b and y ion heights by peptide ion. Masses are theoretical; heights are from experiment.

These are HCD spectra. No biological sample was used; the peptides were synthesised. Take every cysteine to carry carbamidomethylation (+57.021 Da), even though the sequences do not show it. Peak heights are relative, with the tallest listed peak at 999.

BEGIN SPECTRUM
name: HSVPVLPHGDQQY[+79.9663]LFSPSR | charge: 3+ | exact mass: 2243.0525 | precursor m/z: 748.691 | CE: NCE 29
175.119(40)(y1)  225.098(619)(b2)  324.167(400)(b3)  359.204(160)(y3)  434.245(60)(b8++)  446.236(140)(y4)  462.756(30)(b9++)  520.270(120)(b10++)
584.299(10)(b11++)  593.304(110)(y5)  633.372(160)(b6)  648.328(40)(b12++)  706.388(70)(y6)  730.425(10)(b7)  757.825(130)(y12++)  769.843(70)(b13++)
806.351(769)(y13++)  826.385(40)(b14++)  862.893(190)(y14++)  867.484(30)(b8)  899.919(30)(b15++)  949.418(80)(y7)  960.954(999)(y16++)  1010.488(330)(y17++)
1054.004(240)(y18++)  1077.476(40)(y8)  1205.535(30)(y9)  1320.562(40)(y10)  1377.583(190)(y11)  1514.642(40)(y12)  1611.695(130)(y13)
END SPECTRUM

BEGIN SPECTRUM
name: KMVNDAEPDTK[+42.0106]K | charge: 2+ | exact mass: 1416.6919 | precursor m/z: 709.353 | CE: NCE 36
147.113(120)(y1)  260.143(90)(b2)  317.218(320)(y2)  359.211(130)(b3)  418.266(350)(y3)  473.254(30)(b4)  533.293(60)(y4)  588.281(70)(b5)
630.346(999)(y5)  659.318(50)(b6)  759.388(70)(y6)  788.361(210)(b7)  830.425(170)(y7)  945.452(120)(y8)  1000.440(70)(b9)  1059.495(190)(y9)
1101.488(30)(b10)  1158.564(180)(y10)  1271.594(20)(b11)  1289.604(90)(y11)
END SPECTRUM

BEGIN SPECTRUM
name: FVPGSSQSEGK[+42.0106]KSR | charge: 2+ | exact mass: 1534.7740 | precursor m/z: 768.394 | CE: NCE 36
175.119(50)(y1)  247.144(40)(b2)  262.151(60)(y2)  390.246(50)(y3)  417.227(10)(y7++)  524.773(50)(y9++)  568.289(70)(y10++)  596.799(120)(y11++)
617.373(190)(y5)  645.326(999)(y12++)  746.416(100)(y6)  833.448(290)(y7)  961.506(100)(y8)  1048.538(130)(y9)  1135.570(100)(y10)  1192.592(180)(y11)
1289.644(340)(y12)
END SPECTRUM

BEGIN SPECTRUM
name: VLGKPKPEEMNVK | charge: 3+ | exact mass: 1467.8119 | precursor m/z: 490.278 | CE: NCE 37
147.113(270)(y1)  213.160(80)(b2)  246.181(70)(y2)  360.224(70)(y3)  423.705(160)(y7++)  487.752(100)(y8++)  491.265(110)(y4)  536.279(220)(y9++)
600.326(30)(y10++)  620.307(160)(y5)  628.837(200)(y11++)  685.379(140)(y12++)  749.350(60)(y6)  846.403(999)(y7)  974.498(60)(y8)  1071.550(340)(y9)
END SPECTRUM

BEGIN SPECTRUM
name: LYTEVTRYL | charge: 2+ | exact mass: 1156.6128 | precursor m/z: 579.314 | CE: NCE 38
132.102(30)(y1)  277.155(130)(b2)  295.165(60)(y2)  378.202(30)(b3)  451.266(60)(y3)  513.766(20)(b8++)  552.314(280)(y4)  651.382(430)(y5)
780.425(350)(y6)  863.462(30)(b7)  881.473(999)(y7)  1026.526(60)(b8)  1044.536(200)(y8)
END SPECTRUM

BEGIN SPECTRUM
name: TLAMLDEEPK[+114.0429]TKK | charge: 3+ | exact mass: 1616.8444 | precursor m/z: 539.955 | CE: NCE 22
215.139(180)(b2)  286.176(30)(b3)  544.783(20)(y8++)  601.325(70)(y9++)  666.845(130)(y10++)  702.364(999)(y11++)  715.446(10)(y5)  758.906(40)(y12++)
END SPECTRUM

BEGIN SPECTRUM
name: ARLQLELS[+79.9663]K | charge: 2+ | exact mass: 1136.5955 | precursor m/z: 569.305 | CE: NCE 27
147.113(140)(y1)  228.146(70)(b2)  314.111(110)(y2)  341.230(50)(b3)  427.195(60)(y3)  469.288(150)(b4)  582.372(290)(b5)  711.415(999)(b6)
824.499(390)(b7)
END SPECTRUM

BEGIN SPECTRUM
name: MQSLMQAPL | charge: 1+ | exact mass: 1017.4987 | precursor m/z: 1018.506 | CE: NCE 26
229.155(220)(y2)  260.106(210)(b2)  300.192(70)(y3)  347.138(100)(b3)  428.250(70)(y4)  460.222(260)(b4)  559.291(50)(y5)  591.263(170)(b5)
672.375(10)(y6)  719.321(240)(b6)  759.407(10)(y7)  790.359(999)(b7)  887.411(30)(b8)
END SPECTRUM

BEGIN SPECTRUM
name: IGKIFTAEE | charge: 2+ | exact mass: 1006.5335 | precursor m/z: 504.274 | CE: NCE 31
148.060(999)(y1)  171.113(100)(b2)  277.103(200)(y2)  299.208(170)(b3)  330.708(30)(b6++)  348.140(60)(y3)  366.226(50)(b7++)  412.292(200)(b4)
430.747(50)(b8++)  559.360(150)(b5)  596.256(40)(y5)  660.408(150)(b6)  731.445(370)(b7)  837.435(80)(y7)  860.488(180)(b8)  894.457(360)(y8)
END SPECTRUM